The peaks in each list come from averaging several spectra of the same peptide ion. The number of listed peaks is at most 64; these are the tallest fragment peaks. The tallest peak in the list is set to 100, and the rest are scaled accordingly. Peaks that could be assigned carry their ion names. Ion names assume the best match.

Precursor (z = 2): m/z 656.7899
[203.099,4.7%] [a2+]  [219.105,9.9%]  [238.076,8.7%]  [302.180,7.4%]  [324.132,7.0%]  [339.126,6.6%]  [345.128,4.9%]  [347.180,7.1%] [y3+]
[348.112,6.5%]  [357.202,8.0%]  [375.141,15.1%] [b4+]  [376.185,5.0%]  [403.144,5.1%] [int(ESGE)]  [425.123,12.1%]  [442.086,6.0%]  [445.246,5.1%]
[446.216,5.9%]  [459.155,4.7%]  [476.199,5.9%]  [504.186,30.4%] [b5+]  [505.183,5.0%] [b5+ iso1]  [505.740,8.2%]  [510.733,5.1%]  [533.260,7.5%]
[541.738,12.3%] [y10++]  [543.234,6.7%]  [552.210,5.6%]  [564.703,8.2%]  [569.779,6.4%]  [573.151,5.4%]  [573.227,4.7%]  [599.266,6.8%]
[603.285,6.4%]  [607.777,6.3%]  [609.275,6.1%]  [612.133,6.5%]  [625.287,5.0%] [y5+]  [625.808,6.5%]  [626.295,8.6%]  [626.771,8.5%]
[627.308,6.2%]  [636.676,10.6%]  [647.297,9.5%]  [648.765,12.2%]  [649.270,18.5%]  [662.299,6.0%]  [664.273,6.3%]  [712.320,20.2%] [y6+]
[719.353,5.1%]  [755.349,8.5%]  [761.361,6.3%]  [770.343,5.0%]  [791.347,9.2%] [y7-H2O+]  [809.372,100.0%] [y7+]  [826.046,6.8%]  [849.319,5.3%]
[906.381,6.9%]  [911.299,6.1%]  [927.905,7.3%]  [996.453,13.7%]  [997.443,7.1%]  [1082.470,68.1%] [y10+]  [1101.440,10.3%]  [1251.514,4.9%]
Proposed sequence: TESGEPSFMAEK
P(correct): 99%
Runners-up: n/a
Molecular formula: C55H85N13O22S
Calculated monoisotopic mass: 1311.5653 Da
Intensity explained: 43%
Bond coverage: 6 of 11

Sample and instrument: The sample was taken from Zea mays. Note that fragmentation was by CID.